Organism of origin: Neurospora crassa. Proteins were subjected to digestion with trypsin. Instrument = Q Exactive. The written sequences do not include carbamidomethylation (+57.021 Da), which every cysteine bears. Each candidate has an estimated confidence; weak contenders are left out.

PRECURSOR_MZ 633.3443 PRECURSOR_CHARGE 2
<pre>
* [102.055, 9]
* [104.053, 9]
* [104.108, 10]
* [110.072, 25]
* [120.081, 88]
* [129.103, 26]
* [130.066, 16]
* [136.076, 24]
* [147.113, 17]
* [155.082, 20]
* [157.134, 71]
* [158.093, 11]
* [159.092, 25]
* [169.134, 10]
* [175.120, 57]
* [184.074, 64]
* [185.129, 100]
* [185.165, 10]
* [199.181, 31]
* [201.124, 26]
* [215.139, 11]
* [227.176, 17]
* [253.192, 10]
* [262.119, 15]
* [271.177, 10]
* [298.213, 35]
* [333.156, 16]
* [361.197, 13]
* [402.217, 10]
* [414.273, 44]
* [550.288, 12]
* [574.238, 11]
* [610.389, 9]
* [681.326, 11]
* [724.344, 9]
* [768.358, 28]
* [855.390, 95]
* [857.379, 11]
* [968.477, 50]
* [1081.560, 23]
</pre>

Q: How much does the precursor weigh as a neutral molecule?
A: 1264.674 Da, which is the difference m/z − 1.00728 multiplied by 2.

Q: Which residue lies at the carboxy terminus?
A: Arginine, written R.

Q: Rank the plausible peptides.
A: ALLLSSMMMLR, probability 99%

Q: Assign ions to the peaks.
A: 104.053 imm M | 157.134 a(2) | 158.093 y(1)-NH3 | 175.120 y(1) | 185.129 b(2) | 199.181 internal LL-CO | 201.124 internal LS | 227.176 internal LL | 271.177 y(2)-NH3 | 298.213 b(3) | 402.217 y(3)-NH3 | 550.288 y(4) | 681.326 y(5) | 768.358 y(6) | 855.390 y(7) | 968.477 y(8) | 1081.560 y(9)

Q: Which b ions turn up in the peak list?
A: b2 and b3.

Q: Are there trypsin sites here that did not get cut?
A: Missed sites: 0.

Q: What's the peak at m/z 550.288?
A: Peak m/z 550.288 -> y(4): the last 4 residues (MMLR), charge 1+.

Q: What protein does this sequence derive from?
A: Isocitrate dehydrogenase [NAD] subunit 2, mitochondrial (tca-4, Q7S9K8), residues 323 to 333.